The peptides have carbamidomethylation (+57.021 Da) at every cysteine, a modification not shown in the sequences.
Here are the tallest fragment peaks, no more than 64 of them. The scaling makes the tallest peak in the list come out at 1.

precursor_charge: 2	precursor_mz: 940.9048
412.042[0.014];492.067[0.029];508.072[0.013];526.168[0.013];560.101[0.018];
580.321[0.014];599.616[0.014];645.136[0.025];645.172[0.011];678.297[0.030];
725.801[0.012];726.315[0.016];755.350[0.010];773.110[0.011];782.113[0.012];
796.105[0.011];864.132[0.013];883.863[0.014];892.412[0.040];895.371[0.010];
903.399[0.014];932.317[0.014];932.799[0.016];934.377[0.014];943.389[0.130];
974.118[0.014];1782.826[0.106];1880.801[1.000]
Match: SVSSASEHSTTEPS(ph)PAAR
How sure: 0.60
Not ruled out: none of these (0.40)
Precursor neutral mass: 1879.795 Da
Peaks accounted for: {"678.297": "y_6", "580.321": "y_6-H3PO4", "755.350": "y_15-H3PO4^2", "1880.801": "p"}

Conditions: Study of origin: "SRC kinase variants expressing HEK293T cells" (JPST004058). In terms of species, the sample is from Homo sapiens. Digestion: trypsin.